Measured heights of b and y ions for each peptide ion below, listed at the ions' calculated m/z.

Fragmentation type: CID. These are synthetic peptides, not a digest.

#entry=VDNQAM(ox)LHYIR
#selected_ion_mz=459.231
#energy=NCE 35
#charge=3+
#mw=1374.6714
175.119	1% = y_1
215.103	18% = b_2
288.203	1% = y_2
294.666	3% = y_4++
329.146	3% = b_3
351.208	5% = y_5++
424.726	12% = y_6++
451.266	16% = y_3
524.274	9% = y_8++
528.241	2% = b_5
581.295	100% = y_9++
588.325	5% = y_4
638.809	64% = y_10++
675.277	1% = b_6
701.409	5% = y_5
919.482	1% = y_7
END

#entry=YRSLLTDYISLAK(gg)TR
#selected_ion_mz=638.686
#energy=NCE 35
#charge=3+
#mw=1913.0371
259.656	3% = y_3++
260.648	9% = b_4++
276.167	9% = y_2
295.174	5% = y_4++
317.190	2% = b_5++
320.172	2% = b_2
351.716	9% = y_5++
367.713	3% = b_6++
395.233	13% = y_6++
407.204	7% = b_3
425.227	4% = b_7++
451.775	7% = y_7++
506.759	18% = b_8++
518.305	49% = y_3
520.288	11% = b_4
533.306	10% = y_8++
563.301	22% = b_9++
589.342	100% = y_4
590.820	12% = y_9++
606.817	47% = b_10++
633.372	1% = b_5
663.359	9% = b_11++
697.886	5% = y_11++
698.877	21% = b_12++
702.426	32% = y_5
734.420	7% = b_6
754.428	3% = y_12++
789.458	78% = y_6
797.944	5% = y_13++
819.946	13% = b_13++
849.446	15% = b_7
870.470	19% = b_14++
875.994	5% = y_14++
902.542	10% = y_7
1012.510	28% = b_8
1065.605	3% = y_8
1125.594	13% = b_9
1212.626	4% = b_10
1325.710	2% = b_11
1396.747	2% = b_12
END

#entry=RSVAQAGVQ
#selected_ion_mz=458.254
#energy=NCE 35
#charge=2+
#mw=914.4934
147.076	16% = y_1
244.140	2% = b_2
246.145	6% = y_2
271.656	1% = b_5++
303.166	5% = y_3
335.685	13% = b_7++
343.209	7% = b_3
374.203	14% = y_4
385.219	85% = b_8++
414.246	13% = b_4
502.262	4% = y_5
542.305	12% = b_5
573.299	3% = y_6
613.342	12% = b_6
670.363	15% = b_7
672.367	1% = y_7
769.432	100% = b_8
END

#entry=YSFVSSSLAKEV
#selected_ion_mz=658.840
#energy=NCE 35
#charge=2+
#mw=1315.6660
247.129	4% = y_2
251.103	3% = b_2
367.208	2% = y_7++
375.224	11% = y_3
398.171	6% = b_3
446.261	8% = y_4
497.239	11% = b_4
533.793	5% = y_10++
535.779	7% = b_10++
559.345	5% = y_5
577.309	3% = y_11++
584.271	3% = b_5
600.301	100% = b_11++
646.377	5% = y_6
671.304	2% = b_6
733.409	8% = y_7
758.336	2% = b_7
820.441	32% = y_8
871.420	4% = b_8
919.509	10% = y_9
942.457	10% = b_9
1066.578	7% = y_10
1070.552	23% = b_10
1153.610	1% = y_11
1199.594	14% = b_11
END

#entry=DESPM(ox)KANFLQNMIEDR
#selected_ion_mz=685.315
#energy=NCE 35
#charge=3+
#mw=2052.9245
245.077	10% = b_2
290.146	8% = y_2
332.109	10% = b_3
389.182	3% = y_6++
419.188	28% = y_3
429.162	1% = b_4
445.190	6% = b_8++
453.211	10% = y_7++
509.753	19% = y_8++
518.724	26% = b_9++
532.273	53% = y_4
575.266	50% = b_10++
576.197	12% = b_5
583.287	8% = y_9++
639.295	33% = b_11++
640.309	18% = y_10++
663.313	20% = y_5
696.317	8% = b_12++
704.292	5% = b_6
739.875	2% = y_12++
761.837	52% = b_13++
775.329	4% = b_7
777.356	44% = y_6
813.392	2% = y_13++
818.379	25% = b_14++
861.919	47% = y_14++
882.900	11% = b_15++
889.372	15% = b_8
905.415	100% = y_7
940.414	4% = b_16++
1018.499	11% = y_8
1036.440	10% = b_9
1149.525	7% = b_10
1165.567	2% = y_9
1277.583	1% = b_11
END